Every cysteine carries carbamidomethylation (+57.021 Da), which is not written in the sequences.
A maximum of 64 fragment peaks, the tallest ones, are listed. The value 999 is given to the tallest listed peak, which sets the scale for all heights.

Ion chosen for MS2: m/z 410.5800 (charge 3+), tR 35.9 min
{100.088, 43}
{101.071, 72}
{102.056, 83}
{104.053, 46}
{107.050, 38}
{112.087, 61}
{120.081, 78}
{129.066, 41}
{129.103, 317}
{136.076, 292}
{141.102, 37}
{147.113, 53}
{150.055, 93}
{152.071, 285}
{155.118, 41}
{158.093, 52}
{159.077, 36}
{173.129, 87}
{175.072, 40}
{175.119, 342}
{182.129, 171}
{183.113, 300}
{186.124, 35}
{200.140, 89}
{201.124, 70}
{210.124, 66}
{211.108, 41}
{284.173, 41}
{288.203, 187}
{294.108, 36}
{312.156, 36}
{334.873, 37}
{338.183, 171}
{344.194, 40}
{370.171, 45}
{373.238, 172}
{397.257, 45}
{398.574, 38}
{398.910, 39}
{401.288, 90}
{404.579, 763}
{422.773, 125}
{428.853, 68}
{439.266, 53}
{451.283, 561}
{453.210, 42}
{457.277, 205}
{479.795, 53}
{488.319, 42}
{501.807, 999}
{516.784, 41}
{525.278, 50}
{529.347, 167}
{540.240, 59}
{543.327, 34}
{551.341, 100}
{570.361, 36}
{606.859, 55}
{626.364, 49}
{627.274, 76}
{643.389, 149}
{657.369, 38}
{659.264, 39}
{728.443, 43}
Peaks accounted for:
* 175.119 = y_1
* 288.203 = y_2
* 488.319 = y_4
* 373.238 = y_6^2
* 422.773 = y_7^2
* 451.283 = y_8^2
* 501.807 = y_9^2
* 334.873 = y_9^3
* 551.341 = y_10^2
* 158.093 = y_1-NH3
* 186.124 = y_3-H2O^2
* 728.443 = y_6-NH3
* 210.124 = b_2-H2O
* 211.108 = b_2-NH3
* 312.156 = b_3-NH3
* 101.071 = a_1
* 200.140 = a_2
* 404.579 = p-H2O^3
* 159.077 = int. TG
* 173.129 = int. VT-CO
* 183.113 = int. VT-H2O
* 201.124 = int. VT
* 112.087 = imm. R-NH3
Top hit: QVTGVTRVTIR 0.90
Modifications: none
Molecular formula: C52H96N18O16
Mass error: -5.7 ppm
Measured neutral mass: 1228.718 Da

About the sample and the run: The sample was sourced from Homo sapiens. Experimental condition: strain: K562; material: cytoplasmic fraction; extract: total protein; method: nanoLC-MS/MS Q Exactive Plus, data-dependent. The proteins had been digested by trypsin. Which fragmentation method? HCD.